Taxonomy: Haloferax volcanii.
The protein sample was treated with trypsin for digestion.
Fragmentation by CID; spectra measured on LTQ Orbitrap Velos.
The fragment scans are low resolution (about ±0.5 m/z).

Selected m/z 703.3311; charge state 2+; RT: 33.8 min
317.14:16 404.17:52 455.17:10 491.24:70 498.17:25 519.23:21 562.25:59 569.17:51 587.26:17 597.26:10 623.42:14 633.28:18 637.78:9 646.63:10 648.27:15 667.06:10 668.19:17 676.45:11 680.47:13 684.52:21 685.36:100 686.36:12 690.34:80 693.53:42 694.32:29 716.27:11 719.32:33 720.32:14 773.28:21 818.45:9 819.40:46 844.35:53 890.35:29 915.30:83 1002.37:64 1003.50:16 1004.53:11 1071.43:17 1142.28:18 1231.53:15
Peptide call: (ac)-AVDSTAEGAASSAAR (99%)
Elemental formula: C55H92N18O25
Error: -0.3 ppm
Share of listed intensity explained: 65%
Bond coverage: 10 of 14
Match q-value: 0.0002
Taxon: Haloferax volcanii
Stretches of unproven order: A1-V2, D3-T5
Interpreted peaks:
317.14 16 y3
404.17 52 y4
455.17 10 none
491.24 70 y5
498.17 25 b5-H2O
519.23 21 none
562.25 59 y6
569.17 51 b6-H2O
587.26 17 b6
597.26 10 y13(2+)
623.42 14 none
633.28 18 y7
637.78 9 y14-H2O(2+)
646.63 10 none
648.27 15 none
667.06 10 none
668.19 17 none
676.45 11 none
680.47 13 none
684.52 21 none
685.36 100 none
686.36 12 none
690.34 80 y8
693.53 42 none
694.32 29 none
716.27 11 b7
719.32 33 none
720.32 14 none
773.28 21 b8
818.45 9 none
819.40 46 y9
844.35 53 b9
890.35 29 y10
915.30 83 b10
1002.37 64 b11
1003.50 16 b11 13C
1004.53 11 none
1071.43 17 b12-H2O
1142.28 18 none
1231.53 15 b14